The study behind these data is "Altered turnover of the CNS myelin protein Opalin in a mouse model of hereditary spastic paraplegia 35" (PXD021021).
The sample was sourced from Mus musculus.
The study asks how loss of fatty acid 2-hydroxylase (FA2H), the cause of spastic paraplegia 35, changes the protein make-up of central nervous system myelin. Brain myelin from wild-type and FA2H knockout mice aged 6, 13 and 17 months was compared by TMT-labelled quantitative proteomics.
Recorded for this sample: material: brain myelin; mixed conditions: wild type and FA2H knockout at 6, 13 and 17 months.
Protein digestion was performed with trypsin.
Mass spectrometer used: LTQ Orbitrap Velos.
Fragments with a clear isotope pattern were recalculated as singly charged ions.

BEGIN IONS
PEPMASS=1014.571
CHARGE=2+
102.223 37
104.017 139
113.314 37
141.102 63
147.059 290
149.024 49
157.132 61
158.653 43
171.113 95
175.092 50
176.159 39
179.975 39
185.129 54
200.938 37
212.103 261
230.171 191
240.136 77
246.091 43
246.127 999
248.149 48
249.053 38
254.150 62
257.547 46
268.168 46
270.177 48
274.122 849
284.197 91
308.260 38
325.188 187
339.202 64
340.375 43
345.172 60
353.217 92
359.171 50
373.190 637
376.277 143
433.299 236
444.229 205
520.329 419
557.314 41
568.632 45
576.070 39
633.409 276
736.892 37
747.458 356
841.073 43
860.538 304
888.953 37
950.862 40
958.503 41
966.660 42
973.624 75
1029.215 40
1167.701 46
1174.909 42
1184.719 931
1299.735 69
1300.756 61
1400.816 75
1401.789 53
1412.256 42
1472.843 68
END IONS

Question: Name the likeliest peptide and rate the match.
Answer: C(+71.04)VVALATDPNILNLSGK(+229.16) [near certain]

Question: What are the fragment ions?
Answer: a1 (147.059) | internal AL-CO (157.132) | internal VA (171.113) | internal AL (185.129) | internal PN (212.103) | cleaved tag (230.171) | a2 (246.127) | b2 (274.122) | internal VAL (284.197) | internal PNI (325.188) | b3 (373.190) | y1 (376.277) | y2 (433.299) | b4 (444.229) | y3 (520.329) | b5 (557.314) | y4 (633.409) | y5 (747.458) | y6 (860.538) | y7 (973.624) | y9-NH3 (1167.701) | y9 (1184.719) | y10 (1299.735) | y11 (1400.816)